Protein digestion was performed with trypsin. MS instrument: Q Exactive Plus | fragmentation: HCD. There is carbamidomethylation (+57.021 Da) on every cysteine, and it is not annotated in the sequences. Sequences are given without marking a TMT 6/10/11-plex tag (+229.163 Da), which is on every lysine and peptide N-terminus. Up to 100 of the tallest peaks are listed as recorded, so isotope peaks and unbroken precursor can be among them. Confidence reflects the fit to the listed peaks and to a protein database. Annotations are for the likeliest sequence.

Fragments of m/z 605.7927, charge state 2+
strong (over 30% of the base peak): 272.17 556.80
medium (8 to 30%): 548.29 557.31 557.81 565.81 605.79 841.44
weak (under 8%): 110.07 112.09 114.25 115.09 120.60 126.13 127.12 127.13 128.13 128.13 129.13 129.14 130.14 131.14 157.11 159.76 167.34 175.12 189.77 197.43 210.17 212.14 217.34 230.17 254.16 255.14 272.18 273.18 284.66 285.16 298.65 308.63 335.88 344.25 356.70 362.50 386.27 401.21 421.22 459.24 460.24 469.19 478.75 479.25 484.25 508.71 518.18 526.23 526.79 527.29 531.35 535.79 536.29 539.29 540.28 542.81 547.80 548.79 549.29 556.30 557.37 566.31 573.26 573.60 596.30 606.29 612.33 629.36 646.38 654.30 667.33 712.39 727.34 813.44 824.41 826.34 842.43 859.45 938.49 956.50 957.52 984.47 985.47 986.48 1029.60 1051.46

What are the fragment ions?
112.09 immonium R-NH3, 126.13 reporter, 127.12 reporter, 127.13 reporter, 128.13 reporter, 128.13 reporter, 129.13 reporter, 129.14 reporter, 130.14 reporter, 131.14 reporter, 157.11 y1-H2O, 175.12 y1, 230.17 cleaved tag, 254.16 y2-H2O, 255.14 y2-NH3, 272.17 y2, 273.18 y2 isotope, 356.70 b4-H3PO4++, 386.27 b1, 401.21 y3, 421.22 b5-H3PO4++, 484.25 y4-H3PO4, 556.80 precursor-H3PO4++, 557.31 precursor-H3PO4++ isotope, 557.81 precursor-H3PO4++ 2nd isotope, 605.79 precursor++, 606.29 precursor++ isotope, 612.33 b3-NH3, 629.36 b3, 712.39 b4-H3PO4, 727.34 y6-H3PO4, 841.44 b5-H3PO4, 842.43 b5-H3PO4 isotope, 938.49 b6-H3PO4

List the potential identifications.
#1 RQDT(ph)EPR - secure